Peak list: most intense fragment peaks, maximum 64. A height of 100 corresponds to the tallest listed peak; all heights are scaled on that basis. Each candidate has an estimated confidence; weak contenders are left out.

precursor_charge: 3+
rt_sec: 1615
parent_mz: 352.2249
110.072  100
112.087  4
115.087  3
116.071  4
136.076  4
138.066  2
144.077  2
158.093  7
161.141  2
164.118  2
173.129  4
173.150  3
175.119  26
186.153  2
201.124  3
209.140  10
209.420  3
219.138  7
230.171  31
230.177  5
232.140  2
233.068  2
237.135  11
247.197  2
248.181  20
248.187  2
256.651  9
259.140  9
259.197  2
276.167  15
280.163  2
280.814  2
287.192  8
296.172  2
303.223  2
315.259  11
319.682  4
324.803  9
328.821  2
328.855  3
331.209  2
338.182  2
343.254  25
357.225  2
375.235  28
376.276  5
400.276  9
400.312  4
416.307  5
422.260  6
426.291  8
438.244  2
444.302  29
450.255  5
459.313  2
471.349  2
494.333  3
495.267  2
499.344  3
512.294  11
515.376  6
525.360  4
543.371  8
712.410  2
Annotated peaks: 175.119 -> y1 +R, 276.167 -> y2 +T, 375.235 -> y3 +V, 512.294 -> y4 +H, 256.651 -> y4 2+, 712.410 -> y6 +TV, 343.254 -> b1 +(tmt)-I, 444.302 -> b2 +T, 543.371 -> b3 +V, 158.093 -> y1-NH3, 259.140 -> y2-NH3, 357.225 -> y3-H2O, 495.267 -> y4-NH3, 426.291 -> b2-H2O, 525.360 -> b3-H2O, 315.259 -> a1, 416.307 -> a2, 515.376 -> a3, 173.129 -> TV-CO internal, 201.124 -> TV internal, 209.140 -> VH-CO internal, 237.135 -> VH internal, 338.182 -> TVH internal, 110.072 -> H immonium, 112.087 -> R-NH3 immonium, 230.171 -> tag ion
Rank 1: (tmt)-ITVHVTR (very high)
Precursor error: +2.9 ppm
Intensity explained: 72%
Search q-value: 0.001
Protein match: Potassium channel subfamily K member 1 (KCNK1, O00180)
Location: 156-162
Organism: Homo sapiens
Stretches of unproven order: none

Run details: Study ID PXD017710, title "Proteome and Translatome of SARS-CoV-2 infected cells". Organism(s): Homo sapiens. Conditions of this sample: run type: fraction series; material: cells; fraction: 8. Protease for the digest: trypsin. How were the spectra acquired? On Q Exactive HF, using HCD.